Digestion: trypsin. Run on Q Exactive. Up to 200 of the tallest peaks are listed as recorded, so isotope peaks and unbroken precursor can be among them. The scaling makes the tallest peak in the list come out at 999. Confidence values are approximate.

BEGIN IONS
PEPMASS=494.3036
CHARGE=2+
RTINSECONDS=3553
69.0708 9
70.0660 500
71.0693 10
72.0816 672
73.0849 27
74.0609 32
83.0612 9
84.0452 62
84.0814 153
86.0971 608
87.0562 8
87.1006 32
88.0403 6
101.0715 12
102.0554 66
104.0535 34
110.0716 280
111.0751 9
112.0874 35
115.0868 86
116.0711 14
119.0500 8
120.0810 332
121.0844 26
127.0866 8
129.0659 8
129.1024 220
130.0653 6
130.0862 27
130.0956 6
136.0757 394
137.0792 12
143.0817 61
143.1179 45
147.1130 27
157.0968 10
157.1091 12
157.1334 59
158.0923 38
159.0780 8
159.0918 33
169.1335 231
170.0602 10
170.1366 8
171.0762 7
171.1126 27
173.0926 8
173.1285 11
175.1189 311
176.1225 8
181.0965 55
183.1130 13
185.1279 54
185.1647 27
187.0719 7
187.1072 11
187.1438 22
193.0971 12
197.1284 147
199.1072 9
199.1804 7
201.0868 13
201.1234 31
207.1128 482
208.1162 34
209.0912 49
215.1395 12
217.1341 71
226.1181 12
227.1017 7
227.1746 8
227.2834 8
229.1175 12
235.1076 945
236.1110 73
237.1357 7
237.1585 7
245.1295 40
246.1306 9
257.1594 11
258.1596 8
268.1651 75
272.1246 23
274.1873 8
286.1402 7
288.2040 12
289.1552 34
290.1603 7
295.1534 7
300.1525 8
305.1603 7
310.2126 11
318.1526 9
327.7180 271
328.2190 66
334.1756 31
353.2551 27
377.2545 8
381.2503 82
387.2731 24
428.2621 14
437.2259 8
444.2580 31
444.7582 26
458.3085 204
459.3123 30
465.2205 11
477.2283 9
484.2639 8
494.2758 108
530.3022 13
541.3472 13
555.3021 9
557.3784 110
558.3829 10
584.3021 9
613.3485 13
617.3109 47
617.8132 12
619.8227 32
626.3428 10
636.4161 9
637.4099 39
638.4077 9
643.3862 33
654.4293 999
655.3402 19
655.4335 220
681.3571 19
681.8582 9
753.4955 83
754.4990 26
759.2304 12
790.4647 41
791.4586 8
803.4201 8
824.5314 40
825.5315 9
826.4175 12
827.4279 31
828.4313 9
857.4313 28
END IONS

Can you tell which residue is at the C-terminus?
R, arginine.

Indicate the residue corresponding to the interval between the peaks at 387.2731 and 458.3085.
Measured gap 71.0354 versus residue mass 71.0371: a match to alanine (A).

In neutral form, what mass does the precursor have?
Mass (neutral) 986.593 Da, computed as (m/z − 1.00728) × 2.

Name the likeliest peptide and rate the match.
#1 YAVPVALVR (near certain)

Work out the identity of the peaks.
70.0660 is imm P | 71.0693 is imm P isotope | 72.0816 is imm V | 73.0849 is imm V isotope | 86.0971 is imm L/I | 87.1006 is imm L/I isotope | 112.0874 is imm R-17 | 136.0757 is imm Y | 137.0792 is imm Y isotope | 143.1179 is int AV-28 | 157.1091 is y1-18 | 157.1334 is int AL-28 | 158.0923 is y1-17 | 169.1335 is int VP-28 | 170.1366 is int VP-28 isotope | 171.1126 is int AV | 175.1189 is y1 | 176.1225 is y1 isotope | 185.1279 is int AL | 197.1284 is int VP | 207.1128 is a2 | 208.1162 is a2 isotope | 235.1076 is b2 | 236.1110 is b2 isotope | 257.1594 is y2-17 | 268.1651 is int AVP | 274.1873 is y2 | 327.7180 is y6^2 | 328.2190 is y6^2 isotope | 334.1756 is b3 | 377.2545 is y7^2 | 381.2503 is int PVAL | 387.2731 is y3 | 458.3085 is y4 | 459.3123 is y4 isotope | 530.3022 is b5 | 557.3784 is y5 | 558.3829 is y5 isotope | 654.4293 is y6 | 655.4335 is y6 isotope | 753.4955 is y7 | 754.4990 is y7 isotope | 824.5314 is y8 | 825.5315 is y8 isotope

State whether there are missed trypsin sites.
Zero missed sites.

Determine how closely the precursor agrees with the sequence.
Theory gives m/z 494.3029; the error is then +1.4 ppm.

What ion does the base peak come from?
Ion y6 is the peak at m/z 654.4293: the last 6 residues (PVALVR), charge 1+.

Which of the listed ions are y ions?
y1, y2, y3, y4, y5, y6, y7 and y8.